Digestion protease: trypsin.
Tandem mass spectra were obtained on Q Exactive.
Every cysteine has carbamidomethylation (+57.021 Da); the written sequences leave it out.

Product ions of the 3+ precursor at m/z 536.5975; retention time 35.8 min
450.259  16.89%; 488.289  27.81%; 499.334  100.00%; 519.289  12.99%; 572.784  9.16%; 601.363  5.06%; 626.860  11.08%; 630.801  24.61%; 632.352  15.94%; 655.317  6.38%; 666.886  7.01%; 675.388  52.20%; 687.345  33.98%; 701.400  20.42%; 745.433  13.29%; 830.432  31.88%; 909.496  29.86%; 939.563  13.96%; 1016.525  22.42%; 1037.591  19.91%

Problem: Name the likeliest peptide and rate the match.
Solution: SFLDEWESDPRVK - 99%

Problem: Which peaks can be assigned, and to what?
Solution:
| m/z | ion |
|---|---|
| 499.33 | y4 |
| 687.35 | y11²⁺ |
| 630.80 | y10²⁺ |
| 1016.53 | y8 |
| 701.40 | y6 |

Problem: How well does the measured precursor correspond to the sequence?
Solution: The error is +4.9 ppm, given a calculated m/z of 536.5949.

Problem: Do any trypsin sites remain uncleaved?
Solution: Total missed: 1 (after R11).

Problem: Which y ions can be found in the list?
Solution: y4, y6, y8, y10 and y11.

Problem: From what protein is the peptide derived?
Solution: 3-hydroxyisobutyryl-CoA hydrolase-like protein 3, mitochondrial (At4g13360, Q9T0K7), residues 83 to 95; the same sequence is also encoded elsewhere (other genes: 1).